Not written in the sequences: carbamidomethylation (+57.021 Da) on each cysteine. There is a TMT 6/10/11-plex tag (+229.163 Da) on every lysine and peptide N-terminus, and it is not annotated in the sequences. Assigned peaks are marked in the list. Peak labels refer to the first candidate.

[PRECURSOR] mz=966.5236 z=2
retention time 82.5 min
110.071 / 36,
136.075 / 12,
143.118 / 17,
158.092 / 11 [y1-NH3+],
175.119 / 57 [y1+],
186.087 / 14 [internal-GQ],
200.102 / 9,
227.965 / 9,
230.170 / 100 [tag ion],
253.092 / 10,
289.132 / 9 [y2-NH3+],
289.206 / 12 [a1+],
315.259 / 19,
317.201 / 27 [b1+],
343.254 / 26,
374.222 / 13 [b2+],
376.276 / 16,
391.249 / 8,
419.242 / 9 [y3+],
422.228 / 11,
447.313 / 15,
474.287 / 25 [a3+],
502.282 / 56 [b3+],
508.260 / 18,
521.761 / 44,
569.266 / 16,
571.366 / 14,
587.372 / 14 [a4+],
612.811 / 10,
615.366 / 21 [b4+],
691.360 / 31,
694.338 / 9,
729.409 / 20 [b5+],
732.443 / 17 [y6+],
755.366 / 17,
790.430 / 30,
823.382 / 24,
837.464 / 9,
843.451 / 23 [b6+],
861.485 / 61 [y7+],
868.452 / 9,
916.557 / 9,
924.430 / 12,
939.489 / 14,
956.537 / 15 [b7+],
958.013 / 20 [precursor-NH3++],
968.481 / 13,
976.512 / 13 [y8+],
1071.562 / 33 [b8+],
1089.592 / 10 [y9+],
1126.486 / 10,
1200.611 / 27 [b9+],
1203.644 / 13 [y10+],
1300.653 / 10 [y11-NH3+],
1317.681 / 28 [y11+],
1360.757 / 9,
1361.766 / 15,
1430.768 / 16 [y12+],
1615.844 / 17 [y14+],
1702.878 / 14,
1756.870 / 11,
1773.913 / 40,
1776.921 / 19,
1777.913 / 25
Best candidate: SGQINNLDELTVIMR [99%]
Monoisotopic mass: 1931.0349 Da
Cleavages seen: 11 of 14
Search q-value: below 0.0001
From protein: Myosin-2 essential light chain (Dmel\CG17272, Q9VDI3)
Residues: 23-37

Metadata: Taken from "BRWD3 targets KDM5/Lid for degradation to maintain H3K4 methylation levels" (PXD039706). Sample source (organism): Drosophila melanogaster. Sample conditions: material: embryos; time: 18-24 h after egg laying; extract: anti-HA immunoprecipitation; mixed conditions: BRWD3-HA IP and Oregon-R control IP, 3 replicates each. Digestion protease: trypsin. The spectra come from Orbitrap Fusion, and fragmentation was by HCD.